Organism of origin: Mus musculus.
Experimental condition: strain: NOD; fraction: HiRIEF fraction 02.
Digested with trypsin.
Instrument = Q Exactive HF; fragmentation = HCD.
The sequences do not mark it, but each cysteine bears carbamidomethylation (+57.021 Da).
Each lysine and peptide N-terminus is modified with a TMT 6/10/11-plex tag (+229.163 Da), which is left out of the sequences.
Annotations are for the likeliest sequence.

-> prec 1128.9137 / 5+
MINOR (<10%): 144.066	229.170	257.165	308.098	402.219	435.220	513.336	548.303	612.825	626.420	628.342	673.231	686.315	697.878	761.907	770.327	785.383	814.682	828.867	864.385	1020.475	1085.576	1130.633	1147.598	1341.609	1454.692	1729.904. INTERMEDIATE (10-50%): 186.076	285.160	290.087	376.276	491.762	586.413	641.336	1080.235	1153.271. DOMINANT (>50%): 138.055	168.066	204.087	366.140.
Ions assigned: 376.276 = y1+; 513.336 = y2+; 626.420 = y3+; 402.219 = b2+; 435.220 = b6++; 491.762 = b7++; 548.303 = b8++; 612.825 = b9++; 641.336 = b10++; 697.878 = b11++; 761.907 = b12++; 138.055 = HexNAc fragment; 144.066 = HexNAc fragment; 168.066 = HexNAc-2H2O; 186.076 = HexNAc-H2O; 204.087 = HexNAc; 366.140 = HexHexNAc; 1085.576 = Y0+++; 1153.271 = Y1+++
Candidate: GDTHTQILEGLQFNLTQTSEADIHK carrying about 2385 Da of N-glycan of unsettled composition, taking the precursor as the M+1 isotope peak
Chance of being right: 90%
Measured neutral mass: 5639.532 Da